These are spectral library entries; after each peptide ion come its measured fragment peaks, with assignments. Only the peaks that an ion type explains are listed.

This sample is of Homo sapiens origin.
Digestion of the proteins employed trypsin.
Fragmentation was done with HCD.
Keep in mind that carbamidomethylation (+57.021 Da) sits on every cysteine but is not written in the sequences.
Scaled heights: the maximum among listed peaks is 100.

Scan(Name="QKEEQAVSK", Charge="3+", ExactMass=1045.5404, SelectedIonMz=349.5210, x=np.array([129.102, 130.086, 143.118, 147.113, 171.113, 216.135, 234.145, 239.150, 240.134, 333.213, 369.177, 404.250, 497.236, 498.219, 515.248, 515.284, 626.280]), rel=np.array([83, 22, 7, 35, 6, 19, 100, 5, 28, 28, 19, 29, 8, 9, 15, 13, 5]), annotation=["y1-H2O+", "y1-NH3+", "int AV-CO", "y1+", "int AV", "y2-H2O+", "y2+", "b2-H2O+", "b2-NH3+", "y3+", "b3-NH3+", "y4+", "b4-H2O+", "b4-NH3+", "b4+", "y5-NH3+", "b5-NH3+"])
Reliability: 0.99

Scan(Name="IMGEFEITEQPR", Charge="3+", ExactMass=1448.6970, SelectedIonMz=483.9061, x=np.array([120.081, 175.119, 187.071, 217.137, 245.133, 255.144, 272.173, 277.118, 315.665, 318.111, 334.140, 400.232, 431.193, 463.181, 465.180, 529.273, 578.266, 613.293, 630.321, 707.304, 743.404]), rel=np.array([18, 8, 4, 14, 5, 8, 15, 10, 4, 7, 7, 27, 4, 7, 9, 37, 3, 3, 100, 11, 18]), annotation=["imm F", "y1+", "int GE", "a2+", "b2+", "y2-NH3+", "y2+", "int EF", "y5++", "int MGE", "int GEF", "y3+", "b4+", "int GEFE", "int MGEF", "y4+", "b5+", "y5-NH3+", "y5+", "b6+", "y6+"])
Reliability: 0.99